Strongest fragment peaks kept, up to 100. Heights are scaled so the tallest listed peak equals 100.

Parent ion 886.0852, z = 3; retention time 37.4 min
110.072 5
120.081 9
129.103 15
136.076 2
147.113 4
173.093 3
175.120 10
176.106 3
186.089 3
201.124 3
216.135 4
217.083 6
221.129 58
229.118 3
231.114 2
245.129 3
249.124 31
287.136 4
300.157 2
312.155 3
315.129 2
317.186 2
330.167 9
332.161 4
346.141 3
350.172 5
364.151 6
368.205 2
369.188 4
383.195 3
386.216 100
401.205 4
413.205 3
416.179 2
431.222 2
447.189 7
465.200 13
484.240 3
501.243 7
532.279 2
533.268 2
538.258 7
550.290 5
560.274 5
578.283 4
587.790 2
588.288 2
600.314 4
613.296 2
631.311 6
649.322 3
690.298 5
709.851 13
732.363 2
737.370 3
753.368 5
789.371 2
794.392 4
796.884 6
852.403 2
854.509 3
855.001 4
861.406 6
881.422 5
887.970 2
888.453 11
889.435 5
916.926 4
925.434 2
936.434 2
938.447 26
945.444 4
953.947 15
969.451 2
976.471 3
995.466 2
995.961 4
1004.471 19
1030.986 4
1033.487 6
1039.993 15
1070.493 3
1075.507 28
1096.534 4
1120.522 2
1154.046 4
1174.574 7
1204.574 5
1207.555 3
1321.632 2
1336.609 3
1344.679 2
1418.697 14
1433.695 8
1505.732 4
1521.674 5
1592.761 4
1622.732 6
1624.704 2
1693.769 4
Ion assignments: 175.120 (y1 +R) | 386.216 (y3 +PN) | 501.243 (y4 +D) | 600.314 (y5 +V) | 737.370 (y6 +H) | 369.188 (y6++) | 794.392 (y7 +G) | 881.422 (y8 +S) | 938.447 (y9 +G) | 1075.507 (y10 +H) | 538.258 (y10++) | 1174.574 (y11 +V) | 587.790 (y11++) | 1321.632 (y12 +F) | 1418.697 (y13 +P) | 709.851 (y13++) | 1505.732 (y14 +S) | 753.368 (y14++) | 1592.761 (y15 +S) | 796.884 (y15++) | 861.406 (y16++ +E) | 925.434 (y17++ +Q) | 953.947 (y18++ +G) | 1004.471 (y19++ +T) | 1039.993 (y20++ +A) | 1096.534 (y21++ +L) | 1154.046 (y22++ +D) | 1204.574 (y23++ +T) | 249.124 (b2 +TF) | 350.172 (b3 +T) | 465.200 (b4 +D) | 578.283 (b5 +L) | 649.322 (b6 +A) | 368.205 (y3-H2O) | 852.403 (y16-H2O++) | 916.926 (y17-NH3++) | 995.466 (y19-H2O++) | 995.961 (y19-NH3++) | 1030.986 (y20-H2O++) | 231.114 (b2-H2O) | 332.161 (b3-H2O) | 447.189 (b4-H2O) | 560.274 (b5-H2O) | 631.311 (b6-H2O) | 732.363 (b7-H2O) | 221.129 (a2) | 550.290 (a5) | 173.093 (AT internal) | 186.089 (GQ internal) | 201.124 (DL-CO internal) | 217.083 (TD internal) | 229.118 (DL internal) | 245.129 (PF internal) | 287.136 (TGQ internal) | 300.157 (DLA internal) | 312.155 (VDP internal) | 315.129 (GQE internal) | 330.167 (TDL internal) | 346.141 (FTD-H2O internal) | 364.151 (FTD internal) | 401.205 (TDLA internal) | 416.179 (TGQE internal) | 110.072 (H immonium) | 120.081 (F immonium) | 588.288 (y11++ M+1)
Plausible peptides: {"TFTDLATGQESSPFVHGSGHVDPNR": "very strong, 99%"}
Modified residues: none | Calculated mass: 2655.2314 Da | Share of listed intensity explained: 80% | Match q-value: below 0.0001 | Order not fixed by the main ion series: T1-F2, P23-N24

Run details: Digestion protease: trypsin. Note that fragmentation was by HCD.